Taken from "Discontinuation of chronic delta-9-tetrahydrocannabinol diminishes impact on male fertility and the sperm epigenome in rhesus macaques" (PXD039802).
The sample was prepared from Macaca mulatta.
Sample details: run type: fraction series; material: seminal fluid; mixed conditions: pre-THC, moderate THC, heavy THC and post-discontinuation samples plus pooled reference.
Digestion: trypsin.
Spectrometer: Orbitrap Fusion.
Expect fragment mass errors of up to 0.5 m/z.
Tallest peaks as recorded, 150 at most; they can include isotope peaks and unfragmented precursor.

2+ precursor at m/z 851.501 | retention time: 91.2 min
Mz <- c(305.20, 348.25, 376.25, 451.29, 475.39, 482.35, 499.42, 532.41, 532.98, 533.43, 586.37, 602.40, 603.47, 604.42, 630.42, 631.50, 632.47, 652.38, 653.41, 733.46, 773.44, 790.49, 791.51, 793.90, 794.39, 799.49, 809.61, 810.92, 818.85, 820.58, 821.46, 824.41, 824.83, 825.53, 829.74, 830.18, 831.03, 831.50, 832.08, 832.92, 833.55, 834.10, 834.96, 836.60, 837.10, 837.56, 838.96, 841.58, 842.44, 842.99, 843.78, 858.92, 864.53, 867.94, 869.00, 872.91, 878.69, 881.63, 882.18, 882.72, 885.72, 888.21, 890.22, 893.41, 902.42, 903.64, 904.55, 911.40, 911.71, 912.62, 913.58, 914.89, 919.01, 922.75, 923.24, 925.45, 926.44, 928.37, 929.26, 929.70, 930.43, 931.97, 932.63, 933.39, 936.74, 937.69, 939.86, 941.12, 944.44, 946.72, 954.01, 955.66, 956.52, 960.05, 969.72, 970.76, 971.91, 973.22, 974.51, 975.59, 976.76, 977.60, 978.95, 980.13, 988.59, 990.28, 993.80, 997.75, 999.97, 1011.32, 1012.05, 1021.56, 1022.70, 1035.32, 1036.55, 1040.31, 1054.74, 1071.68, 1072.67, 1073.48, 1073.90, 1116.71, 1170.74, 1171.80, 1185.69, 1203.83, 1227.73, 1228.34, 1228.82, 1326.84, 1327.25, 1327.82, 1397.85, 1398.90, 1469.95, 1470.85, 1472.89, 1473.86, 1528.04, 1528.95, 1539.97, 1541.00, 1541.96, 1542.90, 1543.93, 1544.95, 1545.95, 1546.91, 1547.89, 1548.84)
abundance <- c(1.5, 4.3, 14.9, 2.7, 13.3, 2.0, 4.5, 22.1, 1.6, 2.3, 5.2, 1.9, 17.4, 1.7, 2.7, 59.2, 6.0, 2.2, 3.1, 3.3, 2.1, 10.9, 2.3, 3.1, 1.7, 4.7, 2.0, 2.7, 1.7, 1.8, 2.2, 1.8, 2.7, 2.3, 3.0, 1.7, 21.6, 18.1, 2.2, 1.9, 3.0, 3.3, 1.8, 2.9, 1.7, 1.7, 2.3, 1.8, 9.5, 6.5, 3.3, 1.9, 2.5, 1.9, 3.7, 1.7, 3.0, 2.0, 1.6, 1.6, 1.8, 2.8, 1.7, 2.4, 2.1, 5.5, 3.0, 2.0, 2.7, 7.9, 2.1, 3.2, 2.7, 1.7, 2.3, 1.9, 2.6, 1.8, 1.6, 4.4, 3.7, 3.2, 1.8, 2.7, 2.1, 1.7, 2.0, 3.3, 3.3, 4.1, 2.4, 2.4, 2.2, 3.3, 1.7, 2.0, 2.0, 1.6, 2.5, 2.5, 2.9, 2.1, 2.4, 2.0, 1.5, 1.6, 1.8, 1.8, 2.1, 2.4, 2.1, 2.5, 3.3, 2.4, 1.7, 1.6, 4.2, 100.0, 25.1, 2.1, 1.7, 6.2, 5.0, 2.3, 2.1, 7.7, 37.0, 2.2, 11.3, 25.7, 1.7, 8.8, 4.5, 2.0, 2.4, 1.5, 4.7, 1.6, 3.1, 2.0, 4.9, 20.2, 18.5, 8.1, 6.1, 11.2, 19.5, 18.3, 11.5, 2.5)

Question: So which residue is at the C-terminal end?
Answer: The residue is arginine (R).

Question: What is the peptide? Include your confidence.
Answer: [+304.2071]-AVGVPALGFSPLNR 0.99

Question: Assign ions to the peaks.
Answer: a1 = 348.25 | b1 = 376.25 | b2 = 475.39 | y4 = 499.42 | b3 = 532.41 | y5 = 586.37 | a4 = 603.47 | b4 = 631.50 | b4 iso1 = 632.47 | y6 = 733.46 | y7-NH3 = 773.44 | y7 = 790.49 | y7 iso1 = 791.51 | b6 = 799.49 | prec-H2O++ = 842.44 | y8 = 903.64 | y8 iso1 = 904.55 | b7 = 912.62 | b7 iso1 = 913.58 | y9 = 974.51 | y10 = 1071.68 | y10 iso1 = 1072.67 | b9 = 1116.71 | y11 = 1170.74 | y11 iso1 = 1171.80 | b10-H2O = 1185.69 | b10 = 1203.83 | y12 = 1227.73 | y13 = 1326.84 | b13 = 1528.04 | b13 iso1 = 1528.95

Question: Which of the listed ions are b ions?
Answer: b1, b2, b3, b4, b6, b7, b9, b10 and b13.